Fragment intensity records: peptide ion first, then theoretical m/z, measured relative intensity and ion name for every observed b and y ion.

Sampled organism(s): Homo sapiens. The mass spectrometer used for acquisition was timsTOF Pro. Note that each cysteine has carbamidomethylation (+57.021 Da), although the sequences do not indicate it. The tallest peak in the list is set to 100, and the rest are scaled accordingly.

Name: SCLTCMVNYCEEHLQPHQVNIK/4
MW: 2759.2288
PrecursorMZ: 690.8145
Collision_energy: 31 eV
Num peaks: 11
361.154 71 b3
462.202 49 b4
601.367 100 y5
607.344 47 y10++
835.478 26 y7
954.955 12 y15++
966.384 45 b8
1004.489 29 y16++
1076.621 48 y9
1150.024 43 y18++
1342.723 27 y11

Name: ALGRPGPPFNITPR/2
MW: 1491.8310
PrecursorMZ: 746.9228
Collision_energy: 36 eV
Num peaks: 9
242.150 25 b3
373.219 99 y3
398.251 71 b4
746.431 53 b8
747.415 47 y6
844.468 72 y7
941.520 54 y8
1007.542 11 b10
1095.595 100 y10

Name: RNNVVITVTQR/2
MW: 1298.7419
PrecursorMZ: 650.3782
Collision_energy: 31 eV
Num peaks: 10
271.151 94 b2
385.194 59 b3
583.331 26 b5
604.341 76 y5
696.415 26 b6
717.425 91 y6
797.463 100 b7
816.494 74 y7
896.531 35 b8
997.579 59 b9

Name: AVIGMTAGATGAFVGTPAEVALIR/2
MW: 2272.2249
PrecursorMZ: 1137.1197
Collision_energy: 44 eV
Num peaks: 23
288.203 63 y2
341.218 70 b4
401.287 100 y3
472.324 31 y4
573.307 78 b6
644.344 76 b7
701.365 94 b8
772.402 93 b9
868.525 54 y8
873.450 15 b10
930.471 36 b11
969.573 58 y9
1001.508 52 b12
1026.594 90 y10
1125.663 28 y11
1148.577 13 b13
1247.645 40 b14
1272.731 27 y12
1304.667 33 b15
1343.768 69 y13
1400.790 88 y14
1405.714 51 b16
1501.837 33 y15

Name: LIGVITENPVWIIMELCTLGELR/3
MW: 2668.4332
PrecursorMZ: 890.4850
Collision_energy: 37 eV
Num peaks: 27
284.197 36 b3
288.203 35 y2
383.265 31 b4
417.246 34 y3
424.718 49 y7++
474.267 100 y4
496.349 49 b5
587.351 31 y5
611.302 37 y10++
667.844 37 y11++
688.399 26 y6
840.483 20 b8
848.429 27 y7
937.535 5 b9
961.514 26 y8
972.508 30 y16++
1036.604 13 b10
1090.556 22 y9
1144.095 11 y19++
1193.629 6 y20++
1221.597 35 y10
1222.683 13 b11
1334.681 5 y11
1335.767 20 b12
1447.765 24 y12
1448.851 29 b13
1633.844 5 y13

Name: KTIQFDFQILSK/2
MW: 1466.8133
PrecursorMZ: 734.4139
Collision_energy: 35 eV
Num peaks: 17
230.150 44 b2
234.145 100 y2
347.229 31 y3
460.313 44 y4
471.293 12 b4
618.361 56 b5
733.388 11 b6
735.440 63 y6
850.467 59 y7
997.535 60 y8
1008.515 11 b8
1121.599 42 b9
1125.594 22 y9
1234.683 30 b10
1238.678 27 y10
1321.715 12 b11
1339.726 14 y11

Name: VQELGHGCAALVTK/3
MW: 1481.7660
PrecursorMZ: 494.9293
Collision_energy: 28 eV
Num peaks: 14
228.134 64 b2
248.160 69 y2
347.229 30 y3
470.261 80 b4
507.263 36 y10++
531.350 71 y5
563.805 100 y11++
602.387 79 y6
628.327 71 y12++
668.838 13 b13++
762.418 27 y7
819.439 57 y8
1013.520 14 y10
1136.552 31 b11

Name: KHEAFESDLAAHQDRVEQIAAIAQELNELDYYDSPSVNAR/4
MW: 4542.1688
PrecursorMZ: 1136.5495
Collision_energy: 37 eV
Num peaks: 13
360.199 29 y3
459.267 54 y4
586.273 59 y10++
643.352 70 y6
730.384 34 y7
845.411 36 y8
1008.474 13 y9
1138.556 25 b20++
1171.538 100 y10
1230.617 51 b22++
1266.135 66 b23++
1286.565 47 y11
1330.165 47 b24++

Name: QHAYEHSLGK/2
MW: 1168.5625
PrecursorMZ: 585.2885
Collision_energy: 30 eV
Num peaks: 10
266.125 32 b2
337.162 35 b3
404.250 92 y4
541.309 80 y5
670.352 46 y6
766.327 95 b6
833.415 48 y7
904.452 100 y8
1023.464 14 b9
1041.511 15 y9

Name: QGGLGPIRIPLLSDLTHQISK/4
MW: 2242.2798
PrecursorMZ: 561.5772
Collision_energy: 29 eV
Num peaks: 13
357.201 65 y6++
413.743 100 y7++
514.772 26 y9++
571.314 70 y10++
612.346 63 y5
627.856 22 y11++
713.394 12 y6
826.478 34 y7
941.505 66 y8
944.554 67 y17++
1028.537 29 y9
1141.621 90 y10
1254.705 12 y11